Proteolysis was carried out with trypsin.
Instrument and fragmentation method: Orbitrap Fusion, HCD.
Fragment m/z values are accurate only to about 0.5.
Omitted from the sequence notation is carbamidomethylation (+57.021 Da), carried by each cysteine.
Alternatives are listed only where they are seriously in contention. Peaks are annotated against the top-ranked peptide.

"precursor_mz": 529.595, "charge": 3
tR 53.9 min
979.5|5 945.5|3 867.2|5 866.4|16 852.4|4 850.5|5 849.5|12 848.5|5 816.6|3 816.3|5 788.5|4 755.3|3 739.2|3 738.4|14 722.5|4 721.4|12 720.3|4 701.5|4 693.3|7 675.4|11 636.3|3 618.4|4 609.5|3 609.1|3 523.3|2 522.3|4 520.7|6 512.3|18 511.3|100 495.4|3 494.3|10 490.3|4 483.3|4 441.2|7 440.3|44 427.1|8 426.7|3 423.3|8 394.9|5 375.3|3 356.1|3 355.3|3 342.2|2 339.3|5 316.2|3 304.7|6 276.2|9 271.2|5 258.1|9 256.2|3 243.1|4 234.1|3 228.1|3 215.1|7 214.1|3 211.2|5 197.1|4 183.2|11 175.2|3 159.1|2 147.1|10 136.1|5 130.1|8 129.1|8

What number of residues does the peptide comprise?
Residues: 14.

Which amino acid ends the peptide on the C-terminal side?
K, lysine.

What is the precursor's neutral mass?
1585.763 Da = 3 × (m/z − 1.00728).

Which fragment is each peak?
y1 +K = 147.1; y2 +E = 276.2; y3 +F = 423.3; y4 +A = 494.3; y5 +D = 609.5; y6 +E = 738.4; y7 +Q = 866.4; y8 +L = 979.5; b2 +RA = 228.1; b4 +PD = 440.3; b5 +A = 511.3; b7 +PL = 721.4; b8 +Q = 849.5; y2-H2O = 258.1; y6-H2O = 720.3; b2-NH3 = 211.2; a1 or y1-H2O = 129.1; b4 isotope = 441.2; y4 isotope = 495.4; b5 isotope = 512.3; b7 isotope = 722.5; y6 isotope = 739.2; b8 isotope = 850.5; y7 isotope = 867.2

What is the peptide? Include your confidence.
RAPDAPLQEDAFEK (firm)

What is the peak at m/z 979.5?
Peak m/z 979.5 -> y8: the last 8 residues (LQEDAFEK), charge 1+.

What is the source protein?
Protochlorophyllide reductase (AB1Y20_000445, A0AB34K4W9), residues 193 to 206.